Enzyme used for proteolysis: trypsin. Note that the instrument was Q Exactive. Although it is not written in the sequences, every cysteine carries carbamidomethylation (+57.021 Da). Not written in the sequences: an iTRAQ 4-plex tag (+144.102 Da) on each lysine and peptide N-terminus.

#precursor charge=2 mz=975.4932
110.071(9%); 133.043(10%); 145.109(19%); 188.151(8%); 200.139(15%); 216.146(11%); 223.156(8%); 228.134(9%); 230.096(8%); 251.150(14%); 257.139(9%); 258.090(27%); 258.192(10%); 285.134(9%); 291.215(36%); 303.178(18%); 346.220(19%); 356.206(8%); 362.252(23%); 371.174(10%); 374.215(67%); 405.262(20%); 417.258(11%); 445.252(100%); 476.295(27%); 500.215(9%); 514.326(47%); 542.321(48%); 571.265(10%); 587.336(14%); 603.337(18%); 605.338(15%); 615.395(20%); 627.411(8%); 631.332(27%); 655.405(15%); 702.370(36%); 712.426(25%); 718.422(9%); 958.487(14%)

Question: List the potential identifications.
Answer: ASAAWALCPCIENAK
Estimated probability: 99%

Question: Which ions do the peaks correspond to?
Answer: 445.25: b4+ | 374.22: b3+ | 291.22: y1+ | 702.37: b6+ | 258.09: int(CP) | 476.30: y3+ | 631.33: b5+ | 362.25: y2+ | 346.22: a3+ | 145.11: whole tag | 303.18: b2+ | 603.34: a5+ | 605.34: y4+ | 958.49: y7-NH3+ | 216.15: b1+ | 417.26: a4+ | 133.04: immonium C(cam) | 371.17: int(LCP) | 718.42: y5+ | 500.22: int(PCIE) | 188.15: a1+ | 356.21: b3-H2O+ | 230.10: int(CP-CO)

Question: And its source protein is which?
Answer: Outer dynein arm-docking complex subunit 2 (Odad2, B2RY50), residues 849 to 863.

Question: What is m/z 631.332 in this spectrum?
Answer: The peak at m/z 631.332 belongs to b5+, i.e. the first 5 residues (ASAAW), charge 1+.

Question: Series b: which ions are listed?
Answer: b1, b2, b3, b4, b5 and b6.